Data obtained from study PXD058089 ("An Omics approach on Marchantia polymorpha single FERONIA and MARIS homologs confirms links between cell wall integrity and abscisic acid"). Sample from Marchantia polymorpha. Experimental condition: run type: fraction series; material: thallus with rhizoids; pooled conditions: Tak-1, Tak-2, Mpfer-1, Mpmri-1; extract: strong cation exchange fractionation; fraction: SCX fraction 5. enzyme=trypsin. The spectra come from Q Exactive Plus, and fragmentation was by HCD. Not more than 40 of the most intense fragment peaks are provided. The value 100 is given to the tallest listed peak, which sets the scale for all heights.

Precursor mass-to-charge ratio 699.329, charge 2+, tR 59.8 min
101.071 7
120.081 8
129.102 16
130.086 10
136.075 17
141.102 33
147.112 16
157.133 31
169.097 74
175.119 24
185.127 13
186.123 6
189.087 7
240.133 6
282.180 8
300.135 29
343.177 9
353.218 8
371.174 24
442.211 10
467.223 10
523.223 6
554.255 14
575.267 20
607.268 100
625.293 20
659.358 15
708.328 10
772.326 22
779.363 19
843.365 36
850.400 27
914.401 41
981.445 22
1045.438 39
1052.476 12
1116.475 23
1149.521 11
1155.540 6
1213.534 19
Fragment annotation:
175.119 → y1
467.223 → y3
554.255 → y4
625.293 → y5
772.326 → y6
843.365 → y7
914.401 → y8
1045.438 → y9
523.223 → y9^2
1116.475 → y10
1213.534 → y11
607.268 → y11^2
185.127 → b2
282.180 → b3
353.218 → b4
708.328 → y6-CH4SO
779.363 → y7-CH4SO
850.400 → y8-CH4SO
981.445 → y9-CH4SO
1052.476 → y10-CH4SO
575.267 → y11-CH4SO^2
157.133 → a2
141.102 → int. PA-CO
169.097 → int. PA
300.135 → int. PAM
371.174 → int. PAMA
442.211 → int. PAMAA
136.075 → Imm-Y
Proposed sequence: ALPAMAAM(+15.99)ASYER
Confidence in the match: confident
Theoretical neutral mass: 1396.6479 Da
Matched intensity: 86%
Observed mass: 1396.643 Da
Residues the ladder does not order: A1-L2, Y11-E12